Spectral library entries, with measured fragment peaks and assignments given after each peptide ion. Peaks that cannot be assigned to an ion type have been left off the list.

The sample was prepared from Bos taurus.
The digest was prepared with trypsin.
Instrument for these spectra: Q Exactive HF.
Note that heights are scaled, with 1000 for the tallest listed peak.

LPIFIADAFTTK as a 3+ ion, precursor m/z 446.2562
(120.081 1000)[imm F] (129.102 199)[y1-H2O] (147.113 275)[y1] (159.076 182)[internal-AD-CO]
(183.149 320)[a2] (187.071 360)[internal-AD] (211.144 430)[b2] (248.161 385)[y2]
(324.227 388)[b3] (349.208 534)[y3] (358.215 677)[internal-PIF] (443.303 342)[a4]
(471.297 785)[b4] (478.268 159)[y4-H2O] (496.275 387)[y4] (556.381 169)[a5]
(567.311 342)[y5] (584.381 241)[b5] (682.339 425)[y6] (770.440 241)[b7]
Match confidence: firm, 99%